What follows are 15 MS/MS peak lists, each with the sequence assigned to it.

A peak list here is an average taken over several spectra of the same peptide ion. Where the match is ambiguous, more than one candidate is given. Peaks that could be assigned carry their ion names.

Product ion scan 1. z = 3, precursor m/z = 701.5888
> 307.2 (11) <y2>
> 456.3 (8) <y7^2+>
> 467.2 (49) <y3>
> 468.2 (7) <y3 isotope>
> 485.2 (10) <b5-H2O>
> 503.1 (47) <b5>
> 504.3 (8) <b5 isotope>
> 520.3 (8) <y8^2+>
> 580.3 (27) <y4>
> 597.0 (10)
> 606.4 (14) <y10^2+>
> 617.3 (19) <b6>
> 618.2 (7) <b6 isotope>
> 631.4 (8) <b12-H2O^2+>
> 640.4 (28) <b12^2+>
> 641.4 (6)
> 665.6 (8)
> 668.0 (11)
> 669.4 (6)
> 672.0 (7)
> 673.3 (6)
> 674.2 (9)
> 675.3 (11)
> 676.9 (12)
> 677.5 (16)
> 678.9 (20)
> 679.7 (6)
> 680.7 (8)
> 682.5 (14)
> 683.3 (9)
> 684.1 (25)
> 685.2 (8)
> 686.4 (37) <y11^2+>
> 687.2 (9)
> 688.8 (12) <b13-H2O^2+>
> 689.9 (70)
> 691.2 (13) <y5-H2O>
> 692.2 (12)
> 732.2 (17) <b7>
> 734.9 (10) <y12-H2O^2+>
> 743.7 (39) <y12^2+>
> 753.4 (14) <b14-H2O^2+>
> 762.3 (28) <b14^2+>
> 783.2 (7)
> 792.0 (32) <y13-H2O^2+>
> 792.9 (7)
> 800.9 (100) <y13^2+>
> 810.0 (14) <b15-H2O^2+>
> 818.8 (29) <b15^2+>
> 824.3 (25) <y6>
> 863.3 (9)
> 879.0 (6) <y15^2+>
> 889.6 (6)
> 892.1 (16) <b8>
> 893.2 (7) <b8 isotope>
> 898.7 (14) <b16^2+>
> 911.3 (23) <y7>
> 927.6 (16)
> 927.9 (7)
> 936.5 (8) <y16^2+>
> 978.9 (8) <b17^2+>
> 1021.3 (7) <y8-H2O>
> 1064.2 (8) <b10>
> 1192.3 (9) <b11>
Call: AC[Carbamidomethyl]DGVNDC[Carbamidomethyl]GDQSDELC[Carbamidomethyl]C[Carbamidomethyl]K (99%)

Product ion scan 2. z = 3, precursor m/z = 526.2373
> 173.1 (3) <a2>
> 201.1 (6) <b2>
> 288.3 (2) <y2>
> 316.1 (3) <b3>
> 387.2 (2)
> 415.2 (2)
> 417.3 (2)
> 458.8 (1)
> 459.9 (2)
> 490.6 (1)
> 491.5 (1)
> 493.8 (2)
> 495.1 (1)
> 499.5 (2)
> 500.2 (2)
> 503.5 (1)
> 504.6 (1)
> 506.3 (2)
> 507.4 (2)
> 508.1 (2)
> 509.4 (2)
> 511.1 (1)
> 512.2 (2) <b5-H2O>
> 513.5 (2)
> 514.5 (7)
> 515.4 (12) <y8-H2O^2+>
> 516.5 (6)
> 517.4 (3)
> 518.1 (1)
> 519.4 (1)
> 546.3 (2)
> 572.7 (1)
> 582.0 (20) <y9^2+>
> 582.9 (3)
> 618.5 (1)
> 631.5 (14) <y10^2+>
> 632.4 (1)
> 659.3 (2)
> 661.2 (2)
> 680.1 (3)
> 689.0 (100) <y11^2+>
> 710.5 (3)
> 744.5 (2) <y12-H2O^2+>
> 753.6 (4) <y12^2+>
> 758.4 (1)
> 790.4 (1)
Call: AEDVDEKEDEELR (99%)

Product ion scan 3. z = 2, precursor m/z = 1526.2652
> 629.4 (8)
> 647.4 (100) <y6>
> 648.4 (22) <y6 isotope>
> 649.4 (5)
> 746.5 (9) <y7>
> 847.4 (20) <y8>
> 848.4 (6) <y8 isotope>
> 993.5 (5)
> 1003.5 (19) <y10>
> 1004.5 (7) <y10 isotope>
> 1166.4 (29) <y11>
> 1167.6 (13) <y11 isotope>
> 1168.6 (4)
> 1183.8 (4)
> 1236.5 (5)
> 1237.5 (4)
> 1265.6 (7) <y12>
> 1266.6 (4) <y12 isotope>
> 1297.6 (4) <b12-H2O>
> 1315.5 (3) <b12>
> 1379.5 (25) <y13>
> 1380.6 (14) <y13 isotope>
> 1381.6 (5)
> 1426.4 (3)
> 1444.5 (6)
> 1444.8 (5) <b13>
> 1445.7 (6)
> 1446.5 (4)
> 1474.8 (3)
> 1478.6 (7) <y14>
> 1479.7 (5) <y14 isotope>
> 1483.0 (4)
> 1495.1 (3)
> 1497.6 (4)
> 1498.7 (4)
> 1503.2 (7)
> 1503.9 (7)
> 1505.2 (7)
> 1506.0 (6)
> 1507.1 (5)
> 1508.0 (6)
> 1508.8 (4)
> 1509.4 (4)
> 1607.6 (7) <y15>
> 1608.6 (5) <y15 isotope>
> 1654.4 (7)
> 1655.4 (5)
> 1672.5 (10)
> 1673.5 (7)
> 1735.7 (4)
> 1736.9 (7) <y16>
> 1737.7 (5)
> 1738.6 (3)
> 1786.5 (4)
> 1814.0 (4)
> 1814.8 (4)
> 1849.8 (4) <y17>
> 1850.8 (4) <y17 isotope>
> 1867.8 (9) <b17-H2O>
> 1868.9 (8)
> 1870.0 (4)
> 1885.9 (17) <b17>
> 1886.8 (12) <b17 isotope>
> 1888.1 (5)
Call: EVEGVLSILDFLEEVNVYGVTVPGC[Carbamidomethyl]EGK (90%)

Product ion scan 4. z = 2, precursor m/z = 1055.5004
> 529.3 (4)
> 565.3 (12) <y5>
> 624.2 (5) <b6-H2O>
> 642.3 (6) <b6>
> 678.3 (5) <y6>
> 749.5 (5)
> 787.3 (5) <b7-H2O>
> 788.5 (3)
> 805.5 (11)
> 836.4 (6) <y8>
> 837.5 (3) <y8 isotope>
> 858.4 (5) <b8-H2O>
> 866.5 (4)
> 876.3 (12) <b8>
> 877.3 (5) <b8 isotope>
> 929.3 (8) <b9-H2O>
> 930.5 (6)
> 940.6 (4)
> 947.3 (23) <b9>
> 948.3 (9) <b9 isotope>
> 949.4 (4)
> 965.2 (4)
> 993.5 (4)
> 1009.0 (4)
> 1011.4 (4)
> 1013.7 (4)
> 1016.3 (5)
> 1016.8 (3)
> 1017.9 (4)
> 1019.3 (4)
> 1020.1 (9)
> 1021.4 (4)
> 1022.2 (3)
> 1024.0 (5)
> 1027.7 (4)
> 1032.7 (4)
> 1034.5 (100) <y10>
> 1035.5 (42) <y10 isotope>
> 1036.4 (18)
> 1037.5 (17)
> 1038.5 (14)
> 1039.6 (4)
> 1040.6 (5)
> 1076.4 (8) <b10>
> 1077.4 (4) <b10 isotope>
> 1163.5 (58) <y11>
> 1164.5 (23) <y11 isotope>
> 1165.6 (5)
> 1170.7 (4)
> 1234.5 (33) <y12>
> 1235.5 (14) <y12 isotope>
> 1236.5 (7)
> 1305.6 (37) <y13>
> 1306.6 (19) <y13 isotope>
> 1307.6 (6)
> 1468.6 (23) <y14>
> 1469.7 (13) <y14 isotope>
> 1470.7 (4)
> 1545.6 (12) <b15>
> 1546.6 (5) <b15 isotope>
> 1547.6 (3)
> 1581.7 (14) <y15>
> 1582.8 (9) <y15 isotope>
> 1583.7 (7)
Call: DDQGILYAAEPTSAISSESR (99%)

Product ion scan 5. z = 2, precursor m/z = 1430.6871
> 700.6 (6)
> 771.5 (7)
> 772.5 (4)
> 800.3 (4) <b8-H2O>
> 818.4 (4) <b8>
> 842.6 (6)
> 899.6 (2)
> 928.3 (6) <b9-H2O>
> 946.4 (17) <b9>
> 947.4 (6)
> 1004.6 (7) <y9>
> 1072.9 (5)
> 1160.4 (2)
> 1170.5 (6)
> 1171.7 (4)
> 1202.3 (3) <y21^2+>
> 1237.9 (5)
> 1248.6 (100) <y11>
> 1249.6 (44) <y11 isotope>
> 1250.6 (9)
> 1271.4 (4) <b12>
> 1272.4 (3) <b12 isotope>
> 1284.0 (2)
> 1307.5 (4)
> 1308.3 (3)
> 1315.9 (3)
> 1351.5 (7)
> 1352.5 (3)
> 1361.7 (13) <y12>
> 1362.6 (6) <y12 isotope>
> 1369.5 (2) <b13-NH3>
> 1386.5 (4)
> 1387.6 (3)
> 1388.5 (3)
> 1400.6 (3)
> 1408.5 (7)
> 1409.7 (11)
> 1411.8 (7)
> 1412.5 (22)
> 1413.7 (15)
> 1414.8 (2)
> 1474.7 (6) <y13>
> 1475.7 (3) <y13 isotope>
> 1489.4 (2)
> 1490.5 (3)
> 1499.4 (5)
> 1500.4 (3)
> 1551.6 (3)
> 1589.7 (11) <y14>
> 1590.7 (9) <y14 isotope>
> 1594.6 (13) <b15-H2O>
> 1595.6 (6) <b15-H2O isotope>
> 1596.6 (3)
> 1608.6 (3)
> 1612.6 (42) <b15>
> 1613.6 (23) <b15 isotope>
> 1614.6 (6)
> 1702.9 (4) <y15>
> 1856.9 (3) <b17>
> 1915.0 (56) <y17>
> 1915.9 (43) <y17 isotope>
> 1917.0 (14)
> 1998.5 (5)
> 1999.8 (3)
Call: AVTDAC[Carbamidomethyl]SLQPDIDLLPFGDQTEIGER (90%)

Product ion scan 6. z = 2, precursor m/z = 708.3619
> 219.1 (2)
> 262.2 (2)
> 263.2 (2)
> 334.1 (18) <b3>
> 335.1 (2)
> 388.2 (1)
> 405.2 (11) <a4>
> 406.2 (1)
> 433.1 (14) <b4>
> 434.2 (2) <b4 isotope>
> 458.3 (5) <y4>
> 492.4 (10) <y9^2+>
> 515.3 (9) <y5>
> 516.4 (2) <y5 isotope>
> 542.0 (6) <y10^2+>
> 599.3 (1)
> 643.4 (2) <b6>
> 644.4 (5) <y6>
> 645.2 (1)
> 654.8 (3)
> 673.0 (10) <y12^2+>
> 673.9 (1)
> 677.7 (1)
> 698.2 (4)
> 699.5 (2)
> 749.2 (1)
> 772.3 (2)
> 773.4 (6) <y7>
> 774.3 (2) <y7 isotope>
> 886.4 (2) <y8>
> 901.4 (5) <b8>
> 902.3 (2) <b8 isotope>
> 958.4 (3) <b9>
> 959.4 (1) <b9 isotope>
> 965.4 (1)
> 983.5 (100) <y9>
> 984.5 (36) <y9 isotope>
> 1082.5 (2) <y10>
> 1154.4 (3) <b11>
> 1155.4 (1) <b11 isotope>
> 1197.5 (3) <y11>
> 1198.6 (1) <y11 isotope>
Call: AFDVPIEEGPVSR (99%)

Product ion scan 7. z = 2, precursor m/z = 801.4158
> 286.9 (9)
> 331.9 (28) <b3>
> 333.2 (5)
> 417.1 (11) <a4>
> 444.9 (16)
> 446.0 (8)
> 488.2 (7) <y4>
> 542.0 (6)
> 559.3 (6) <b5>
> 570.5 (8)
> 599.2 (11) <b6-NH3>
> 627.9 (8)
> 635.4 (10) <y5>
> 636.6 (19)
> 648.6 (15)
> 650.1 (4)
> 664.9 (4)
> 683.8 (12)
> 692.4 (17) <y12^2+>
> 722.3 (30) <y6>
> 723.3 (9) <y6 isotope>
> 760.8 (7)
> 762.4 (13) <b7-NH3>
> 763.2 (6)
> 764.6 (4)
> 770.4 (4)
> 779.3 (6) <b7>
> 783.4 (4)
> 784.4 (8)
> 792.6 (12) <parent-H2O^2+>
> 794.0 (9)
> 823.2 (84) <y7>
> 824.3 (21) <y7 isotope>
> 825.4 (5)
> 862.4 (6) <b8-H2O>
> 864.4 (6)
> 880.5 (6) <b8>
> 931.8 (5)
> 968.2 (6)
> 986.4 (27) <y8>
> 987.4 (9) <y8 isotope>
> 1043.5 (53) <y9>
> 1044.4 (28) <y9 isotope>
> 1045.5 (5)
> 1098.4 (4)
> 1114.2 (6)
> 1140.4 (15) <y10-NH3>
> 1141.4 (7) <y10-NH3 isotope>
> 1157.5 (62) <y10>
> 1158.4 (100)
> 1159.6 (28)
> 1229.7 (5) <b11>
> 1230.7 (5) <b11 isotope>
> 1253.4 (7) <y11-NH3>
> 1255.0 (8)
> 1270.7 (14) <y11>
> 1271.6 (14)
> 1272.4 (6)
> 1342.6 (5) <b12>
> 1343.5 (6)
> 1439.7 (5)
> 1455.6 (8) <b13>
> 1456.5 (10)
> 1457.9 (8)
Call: AFLINGYTSM[Oxidation]DLLK (99%)

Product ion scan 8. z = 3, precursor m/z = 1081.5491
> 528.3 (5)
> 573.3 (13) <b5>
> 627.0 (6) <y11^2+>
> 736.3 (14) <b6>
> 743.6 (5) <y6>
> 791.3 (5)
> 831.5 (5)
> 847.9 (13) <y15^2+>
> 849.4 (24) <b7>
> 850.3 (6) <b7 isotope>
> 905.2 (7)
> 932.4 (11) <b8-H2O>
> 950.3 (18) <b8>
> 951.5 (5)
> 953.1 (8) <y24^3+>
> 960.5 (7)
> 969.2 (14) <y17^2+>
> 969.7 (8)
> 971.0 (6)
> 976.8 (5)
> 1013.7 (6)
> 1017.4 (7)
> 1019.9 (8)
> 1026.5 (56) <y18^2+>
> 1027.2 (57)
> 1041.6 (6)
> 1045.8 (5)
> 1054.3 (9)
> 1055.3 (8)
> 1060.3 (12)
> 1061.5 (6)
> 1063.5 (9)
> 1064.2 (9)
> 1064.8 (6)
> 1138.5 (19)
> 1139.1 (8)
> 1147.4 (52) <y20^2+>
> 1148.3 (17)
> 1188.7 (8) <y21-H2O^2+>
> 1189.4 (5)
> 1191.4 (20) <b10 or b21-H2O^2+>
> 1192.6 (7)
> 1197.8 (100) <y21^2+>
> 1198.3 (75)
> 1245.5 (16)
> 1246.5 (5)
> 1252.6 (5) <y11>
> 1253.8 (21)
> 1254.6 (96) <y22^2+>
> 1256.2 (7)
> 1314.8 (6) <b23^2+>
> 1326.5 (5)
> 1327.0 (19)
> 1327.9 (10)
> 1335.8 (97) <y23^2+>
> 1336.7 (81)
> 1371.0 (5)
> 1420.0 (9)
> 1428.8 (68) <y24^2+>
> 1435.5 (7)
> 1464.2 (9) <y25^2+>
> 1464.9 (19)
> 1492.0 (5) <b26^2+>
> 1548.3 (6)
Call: DAEAWYLTQIDELNTQVAVHTTQIQINK (99%)

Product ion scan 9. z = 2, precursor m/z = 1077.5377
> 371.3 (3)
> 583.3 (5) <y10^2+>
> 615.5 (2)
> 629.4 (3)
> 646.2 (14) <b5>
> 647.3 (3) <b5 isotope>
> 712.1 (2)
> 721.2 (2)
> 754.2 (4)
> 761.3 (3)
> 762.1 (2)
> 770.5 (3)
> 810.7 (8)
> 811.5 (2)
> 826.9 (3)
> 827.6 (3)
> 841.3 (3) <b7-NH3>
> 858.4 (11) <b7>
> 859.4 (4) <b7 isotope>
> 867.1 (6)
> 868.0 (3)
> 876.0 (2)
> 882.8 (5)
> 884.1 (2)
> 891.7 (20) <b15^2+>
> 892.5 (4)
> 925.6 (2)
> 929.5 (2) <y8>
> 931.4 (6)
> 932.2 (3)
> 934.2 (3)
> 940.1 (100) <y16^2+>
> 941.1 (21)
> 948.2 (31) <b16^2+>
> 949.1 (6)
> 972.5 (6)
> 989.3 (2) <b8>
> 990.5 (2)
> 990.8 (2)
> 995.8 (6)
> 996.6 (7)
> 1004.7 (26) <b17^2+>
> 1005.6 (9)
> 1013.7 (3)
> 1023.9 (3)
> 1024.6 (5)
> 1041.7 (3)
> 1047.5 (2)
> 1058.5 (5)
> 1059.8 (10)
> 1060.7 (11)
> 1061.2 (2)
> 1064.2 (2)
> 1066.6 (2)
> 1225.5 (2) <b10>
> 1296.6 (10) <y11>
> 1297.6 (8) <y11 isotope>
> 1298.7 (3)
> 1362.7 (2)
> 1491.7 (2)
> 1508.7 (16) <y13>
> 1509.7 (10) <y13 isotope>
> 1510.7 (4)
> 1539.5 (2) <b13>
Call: C[Carbamidomethyl]DVRDPDMVHNTVLELIK (99%)

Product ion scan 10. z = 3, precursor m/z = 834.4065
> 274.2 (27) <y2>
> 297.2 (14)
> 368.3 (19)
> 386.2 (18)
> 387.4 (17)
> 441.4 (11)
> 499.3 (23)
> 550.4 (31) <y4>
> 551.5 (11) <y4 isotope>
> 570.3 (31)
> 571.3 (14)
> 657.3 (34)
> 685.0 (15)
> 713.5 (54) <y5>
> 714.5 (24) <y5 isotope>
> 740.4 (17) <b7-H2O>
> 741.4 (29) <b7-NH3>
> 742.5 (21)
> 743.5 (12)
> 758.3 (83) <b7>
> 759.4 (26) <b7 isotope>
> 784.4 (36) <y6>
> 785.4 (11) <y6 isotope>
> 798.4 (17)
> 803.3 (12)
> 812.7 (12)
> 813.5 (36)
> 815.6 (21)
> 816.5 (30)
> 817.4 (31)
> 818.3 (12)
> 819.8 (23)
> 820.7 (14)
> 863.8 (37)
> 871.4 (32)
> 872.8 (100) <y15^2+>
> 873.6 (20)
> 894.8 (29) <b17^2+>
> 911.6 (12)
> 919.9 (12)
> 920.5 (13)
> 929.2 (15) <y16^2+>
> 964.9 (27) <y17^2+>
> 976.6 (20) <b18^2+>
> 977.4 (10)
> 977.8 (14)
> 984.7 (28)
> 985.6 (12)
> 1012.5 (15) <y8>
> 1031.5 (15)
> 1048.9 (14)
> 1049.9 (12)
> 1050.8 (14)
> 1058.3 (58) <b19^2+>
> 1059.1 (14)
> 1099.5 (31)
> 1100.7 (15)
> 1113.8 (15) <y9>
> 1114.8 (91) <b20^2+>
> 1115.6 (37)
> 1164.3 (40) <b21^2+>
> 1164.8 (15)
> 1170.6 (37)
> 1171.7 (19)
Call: ENMAQALSPDM[Oxidation]LATDLAYYLVR (90%)

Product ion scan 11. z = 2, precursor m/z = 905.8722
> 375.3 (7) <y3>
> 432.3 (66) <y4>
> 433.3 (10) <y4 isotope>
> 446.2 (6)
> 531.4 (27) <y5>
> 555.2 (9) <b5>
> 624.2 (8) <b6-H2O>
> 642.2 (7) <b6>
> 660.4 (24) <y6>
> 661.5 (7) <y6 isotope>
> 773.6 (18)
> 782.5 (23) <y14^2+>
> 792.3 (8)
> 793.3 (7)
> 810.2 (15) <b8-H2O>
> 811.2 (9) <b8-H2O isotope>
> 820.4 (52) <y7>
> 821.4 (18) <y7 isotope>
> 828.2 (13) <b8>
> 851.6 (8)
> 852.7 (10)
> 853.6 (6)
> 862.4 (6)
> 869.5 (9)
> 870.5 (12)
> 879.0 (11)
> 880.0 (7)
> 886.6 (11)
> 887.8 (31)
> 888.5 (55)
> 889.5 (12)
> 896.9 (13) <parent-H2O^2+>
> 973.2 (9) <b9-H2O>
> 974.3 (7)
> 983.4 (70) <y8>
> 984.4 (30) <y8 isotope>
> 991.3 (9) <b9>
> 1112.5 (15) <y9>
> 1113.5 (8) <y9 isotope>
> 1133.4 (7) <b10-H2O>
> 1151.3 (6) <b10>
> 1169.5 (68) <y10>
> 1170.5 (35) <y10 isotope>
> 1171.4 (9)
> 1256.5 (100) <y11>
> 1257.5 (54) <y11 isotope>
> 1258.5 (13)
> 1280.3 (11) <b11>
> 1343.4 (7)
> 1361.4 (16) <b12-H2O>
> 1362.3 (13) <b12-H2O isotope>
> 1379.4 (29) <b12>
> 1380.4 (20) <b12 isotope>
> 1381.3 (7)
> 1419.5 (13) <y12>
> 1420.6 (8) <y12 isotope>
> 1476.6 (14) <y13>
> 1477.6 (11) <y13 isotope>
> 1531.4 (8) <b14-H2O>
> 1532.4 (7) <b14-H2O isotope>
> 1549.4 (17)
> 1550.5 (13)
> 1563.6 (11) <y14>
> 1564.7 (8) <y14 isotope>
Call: C[Carbamidomethyl]SSGYSGEYC[Carbamidomethyl]EVGLSR (99%)

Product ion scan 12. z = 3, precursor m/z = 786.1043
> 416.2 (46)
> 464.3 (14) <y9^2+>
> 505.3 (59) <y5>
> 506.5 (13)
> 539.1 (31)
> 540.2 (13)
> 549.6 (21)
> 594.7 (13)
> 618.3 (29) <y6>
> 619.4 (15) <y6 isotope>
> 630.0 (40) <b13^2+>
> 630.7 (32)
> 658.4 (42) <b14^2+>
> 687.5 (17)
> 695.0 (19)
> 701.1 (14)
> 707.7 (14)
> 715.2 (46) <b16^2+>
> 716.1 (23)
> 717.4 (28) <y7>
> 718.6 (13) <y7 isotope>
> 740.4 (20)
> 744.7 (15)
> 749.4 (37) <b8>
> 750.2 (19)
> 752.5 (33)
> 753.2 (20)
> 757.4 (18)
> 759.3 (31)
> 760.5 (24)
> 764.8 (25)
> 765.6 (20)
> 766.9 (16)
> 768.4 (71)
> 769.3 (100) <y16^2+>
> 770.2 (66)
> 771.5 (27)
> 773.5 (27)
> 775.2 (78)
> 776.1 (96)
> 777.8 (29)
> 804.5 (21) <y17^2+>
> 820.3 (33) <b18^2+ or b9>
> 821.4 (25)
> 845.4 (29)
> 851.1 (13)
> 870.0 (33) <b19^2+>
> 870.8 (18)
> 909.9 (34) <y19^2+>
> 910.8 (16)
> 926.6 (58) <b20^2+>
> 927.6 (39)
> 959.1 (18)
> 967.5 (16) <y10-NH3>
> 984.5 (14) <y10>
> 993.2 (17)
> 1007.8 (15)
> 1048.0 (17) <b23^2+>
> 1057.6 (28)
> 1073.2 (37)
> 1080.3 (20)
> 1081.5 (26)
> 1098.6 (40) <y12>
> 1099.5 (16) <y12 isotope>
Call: APVSALPLAPNNLGGGPIVLGGESR (90%)

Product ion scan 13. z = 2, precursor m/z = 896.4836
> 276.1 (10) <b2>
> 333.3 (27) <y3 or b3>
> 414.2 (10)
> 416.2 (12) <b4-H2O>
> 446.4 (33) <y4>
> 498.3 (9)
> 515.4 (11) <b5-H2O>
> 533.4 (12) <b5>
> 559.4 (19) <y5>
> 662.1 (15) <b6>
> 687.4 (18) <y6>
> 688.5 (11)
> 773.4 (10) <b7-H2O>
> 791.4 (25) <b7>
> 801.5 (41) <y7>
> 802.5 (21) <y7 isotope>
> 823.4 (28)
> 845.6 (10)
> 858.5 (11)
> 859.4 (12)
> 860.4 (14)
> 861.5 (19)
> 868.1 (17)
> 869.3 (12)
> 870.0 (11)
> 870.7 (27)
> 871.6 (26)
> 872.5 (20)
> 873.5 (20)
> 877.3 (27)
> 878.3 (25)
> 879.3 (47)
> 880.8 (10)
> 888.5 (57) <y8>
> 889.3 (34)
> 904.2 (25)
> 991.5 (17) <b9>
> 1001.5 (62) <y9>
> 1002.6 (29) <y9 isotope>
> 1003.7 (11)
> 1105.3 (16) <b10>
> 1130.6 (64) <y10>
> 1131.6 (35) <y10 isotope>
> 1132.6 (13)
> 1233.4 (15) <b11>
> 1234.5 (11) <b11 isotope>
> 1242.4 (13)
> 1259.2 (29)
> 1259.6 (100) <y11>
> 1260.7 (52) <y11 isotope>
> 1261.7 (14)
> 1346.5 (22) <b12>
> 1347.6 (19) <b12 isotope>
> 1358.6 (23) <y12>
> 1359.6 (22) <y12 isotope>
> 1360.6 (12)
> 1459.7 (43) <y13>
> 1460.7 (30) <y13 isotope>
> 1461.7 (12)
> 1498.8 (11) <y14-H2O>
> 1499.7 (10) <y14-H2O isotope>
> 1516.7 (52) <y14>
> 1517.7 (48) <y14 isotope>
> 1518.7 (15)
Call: FKGTVEELSNQILSAR (99%)

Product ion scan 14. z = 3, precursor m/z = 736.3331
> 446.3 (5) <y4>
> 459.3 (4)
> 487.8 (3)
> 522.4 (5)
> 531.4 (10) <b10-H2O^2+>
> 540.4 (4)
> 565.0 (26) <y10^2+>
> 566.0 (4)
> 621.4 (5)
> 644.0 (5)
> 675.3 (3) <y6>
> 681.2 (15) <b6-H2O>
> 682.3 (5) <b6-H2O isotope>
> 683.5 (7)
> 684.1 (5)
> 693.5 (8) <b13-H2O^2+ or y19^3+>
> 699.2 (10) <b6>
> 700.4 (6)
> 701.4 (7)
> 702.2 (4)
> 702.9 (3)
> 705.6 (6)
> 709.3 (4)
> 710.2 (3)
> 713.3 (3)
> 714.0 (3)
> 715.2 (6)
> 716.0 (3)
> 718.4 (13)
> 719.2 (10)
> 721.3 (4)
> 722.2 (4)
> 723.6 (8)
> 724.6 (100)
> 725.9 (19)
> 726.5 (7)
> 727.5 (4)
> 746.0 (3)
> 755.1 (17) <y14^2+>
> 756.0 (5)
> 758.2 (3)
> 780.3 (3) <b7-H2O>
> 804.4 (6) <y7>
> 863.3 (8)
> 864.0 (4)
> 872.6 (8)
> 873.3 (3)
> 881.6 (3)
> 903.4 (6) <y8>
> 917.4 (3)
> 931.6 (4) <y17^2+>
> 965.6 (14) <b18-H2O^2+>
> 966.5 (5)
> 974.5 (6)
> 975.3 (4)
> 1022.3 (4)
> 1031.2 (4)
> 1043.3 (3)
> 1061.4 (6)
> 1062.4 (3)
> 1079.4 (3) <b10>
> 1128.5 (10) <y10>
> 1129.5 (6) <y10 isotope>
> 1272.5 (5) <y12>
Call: ESEHTDVHGSPQVENDGELK (99%)

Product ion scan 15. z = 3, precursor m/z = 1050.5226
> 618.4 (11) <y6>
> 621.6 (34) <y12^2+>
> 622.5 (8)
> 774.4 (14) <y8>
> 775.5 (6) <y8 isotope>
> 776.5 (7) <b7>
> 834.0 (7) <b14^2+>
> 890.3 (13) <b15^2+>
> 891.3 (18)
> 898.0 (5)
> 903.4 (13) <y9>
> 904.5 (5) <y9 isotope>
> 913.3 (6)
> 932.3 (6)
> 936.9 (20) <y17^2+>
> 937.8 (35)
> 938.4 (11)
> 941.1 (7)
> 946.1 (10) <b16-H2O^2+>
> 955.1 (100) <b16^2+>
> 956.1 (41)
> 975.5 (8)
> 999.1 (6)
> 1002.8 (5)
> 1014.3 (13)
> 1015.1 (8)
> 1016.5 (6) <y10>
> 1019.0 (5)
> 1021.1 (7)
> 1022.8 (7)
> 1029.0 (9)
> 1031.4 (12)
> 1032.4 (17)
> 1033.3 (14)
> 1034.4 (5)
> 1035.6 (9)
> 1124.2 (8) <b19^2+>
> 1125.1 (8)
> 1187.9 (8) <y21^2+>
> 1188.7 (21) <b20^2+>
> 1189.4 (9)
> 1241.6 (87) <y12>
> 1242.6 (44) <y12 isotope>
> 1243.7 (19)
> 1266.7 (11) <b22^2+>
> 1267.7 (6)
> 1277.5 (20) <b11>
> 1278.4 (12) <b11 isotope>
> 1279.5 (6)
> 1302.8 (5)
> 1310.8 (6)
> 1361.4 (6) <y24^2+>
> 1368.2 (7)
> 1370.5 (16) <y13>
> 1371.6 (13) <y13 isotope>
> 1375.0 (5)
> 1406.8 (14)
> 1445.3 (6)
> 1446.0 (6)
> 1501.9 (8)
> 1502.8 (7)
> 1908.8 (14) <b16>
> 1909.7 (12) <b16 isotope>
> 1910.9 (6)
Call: DIAEPHIPC[Carbamidomethyl]LMPEYLEPQIEGVSEAALK (99%)

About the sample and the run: Taxon: Rattus norvegicus. How were the ions fragmented? By CID. MS2 resolution: low (0.5 m/z tolerance).